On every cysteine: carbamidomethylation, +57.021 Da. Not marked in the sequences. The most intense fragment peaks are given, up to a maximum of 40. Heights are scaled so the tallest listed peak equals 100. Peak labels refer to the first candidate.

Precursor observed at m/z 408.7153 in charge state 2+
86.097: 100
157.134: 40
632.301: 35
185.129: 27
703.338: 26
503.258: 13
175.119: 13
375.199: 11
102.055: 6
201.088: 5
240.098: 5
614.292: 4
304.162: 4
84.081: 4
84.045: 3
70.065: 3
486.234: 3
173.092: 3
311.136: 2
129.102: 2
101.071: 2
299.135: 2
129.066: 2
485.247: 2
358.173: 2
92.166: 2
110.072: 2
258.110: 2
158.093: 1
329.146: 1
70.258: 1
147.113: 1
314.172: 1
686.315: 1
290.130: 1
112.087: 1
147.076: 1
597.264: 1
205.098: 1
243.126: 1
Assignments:
- y(1) +R, 175.119
- y(2) +E, 304.162
- y(3) +A, 375.199
- y(4) +Q, 503.258
- y(5) +E, 632.301
- y(6) +A, 703.338
- b(2) +LA, 185.129
- b(3) +E, 314.172
- y(1)-NH3, 158.093
- y(3)-NH3, 358.173
- y(4)-H2O, 485.247
- y(4)-NH3, 486.234
- y(4)-H2O²⁺, 243.126
- y(5)-H2O, 614.292
- y(6)-NH3, 686.315
- a(2), 157.134
- int. AE-CO, 173.092
- int. AE, 201.088
- int. EQ-H2O, 240.098
- int. EQ, 258.110
- int. AEQ-H2O, 311.136
- int. AEQ, 329.146
- E-H2O immonium, 84.045
- L/I immonium, 86.097
- Q immonium, 101.071
- E immonium, 102.055
- R-NH3 immonium, 112.087
Sequence: LAEQAER, probability 0.99
Modifications: none; Elemental formula: C33H57N11O13; Calculated mass: 815.4137 Da; Intensity explained: 93%; Neutral mass: 815.416 Da; Residues whose order the peaks leave open: none

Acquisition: Material from Mus musculus was analysed. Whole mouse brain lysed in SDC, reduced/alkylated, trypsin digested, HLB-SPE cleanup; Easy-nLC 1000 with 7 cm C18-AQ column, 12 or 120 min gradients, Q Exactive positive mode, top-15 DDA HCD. Sample conditions: material: brain tryptic digest; dose: 100 ng peptide injected. Protease for the digest: trypsin. Fragment spectra were generated by HCD and measured on Q Exactive.